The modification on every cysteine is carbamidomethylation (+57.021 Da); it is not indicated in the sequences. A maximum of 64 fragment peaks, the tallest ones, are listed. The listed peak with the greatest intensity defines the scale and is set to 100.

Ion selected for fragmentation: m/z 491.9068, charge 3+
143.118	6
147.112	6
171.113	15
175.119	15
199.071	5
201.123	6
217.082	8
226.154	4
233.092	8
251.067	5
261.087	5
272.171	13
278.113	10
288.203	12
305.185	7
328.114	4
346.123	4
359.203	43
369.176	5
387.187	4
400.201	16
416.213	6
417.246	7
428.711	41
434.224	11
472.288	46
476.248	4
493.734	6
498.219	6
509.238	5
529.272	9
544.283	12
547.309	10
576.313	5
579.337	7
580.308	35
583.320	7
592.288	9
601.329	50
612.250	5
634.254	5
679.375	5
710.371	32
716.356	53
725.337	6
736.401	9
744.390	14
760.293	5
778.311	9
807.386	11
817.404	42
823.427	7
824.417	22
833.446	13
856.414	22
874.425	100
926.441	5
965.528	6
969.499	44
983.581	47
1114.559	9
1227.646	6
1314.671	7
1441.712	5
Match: QAGHEQSGVYELR
Confidence: 0.90
Not ruled out: none
Modifications: none
Chemical formula: C62H96N20O22
Cleavages seen: 8 of 12
Protein: Angiopoietin-related protein 6 (ANGPTL6, Q8NI99)
Organism: Homo sapiens
Observed mass: 1472.699 Da
Order not fixed by the main ion series: Q1-E5
Peak annotations: 175.119 = y1 | 288.203 = y2 | 417.246 = y3 | 476.248 = y8^2 | 580.308 = y4 | 634.254 = b6-NH3 | 679.375 = y5 | 736.401 = y6 | 778.311 = b8-NH3 | 823.427 = y7

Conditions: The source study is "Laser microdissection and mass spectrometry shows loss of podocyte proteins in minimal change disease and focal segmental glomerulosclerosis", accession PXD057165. Sampled organism(s): Homo sapiens. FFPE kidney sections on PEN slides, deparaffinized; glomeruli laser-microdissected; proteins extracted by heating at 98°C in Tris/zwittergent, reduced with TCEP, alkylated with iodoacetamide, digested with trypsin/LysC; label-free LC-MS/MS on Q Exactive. Sample conditions: material: kidney glomeruli (laser-microdissected, FFPE biopsy); clinical group: membranous nephropathy. The enzyme used for digestion was trypsin. Tandem mass spectra were obtained on Q Exactive.